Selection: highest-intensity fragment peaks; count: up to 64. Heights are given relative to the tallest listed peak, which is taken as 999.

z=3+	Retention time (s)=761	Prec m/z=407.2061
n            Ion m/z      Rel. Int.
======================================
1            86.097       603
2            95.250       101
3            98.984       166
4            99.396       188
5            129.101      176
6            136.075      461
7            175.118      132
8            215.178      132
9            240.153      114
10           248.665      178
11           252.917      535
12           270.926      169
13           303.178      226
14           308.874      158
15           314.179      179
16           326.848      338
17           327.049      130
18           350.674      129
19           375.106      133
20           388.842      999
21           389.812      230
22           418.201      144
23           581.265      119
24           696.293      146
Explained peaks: y1 +R at 175.118, y3 +GA at 303.178, y4 +D at 418.201, y5 +Y at 581.265, y6 +D at 696.293, b3 +KGQ at 314.179, immonium L/I at 86.097, immonium Y at 136.075
Best match: KGQPIDYDGAR (confidence 0.99)
Mods: none
Monoisotopic mass: 1218.5993 Da
Precursor error: -2.3 ppm
Matched intensity: 34%
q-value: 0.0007
Precursor neutral mass: 1218.596 Da
Order taken from the database: K1-Q3, P4-I5, G9-A10

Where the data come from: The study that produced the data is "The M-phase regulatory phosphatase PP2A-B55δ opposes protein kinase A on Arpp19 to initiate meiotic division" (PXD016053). This sample is of Xenopus laevis origin. Proteins were digested with trypsin. Measurements were performed with Q Exactive Plus as the instrument.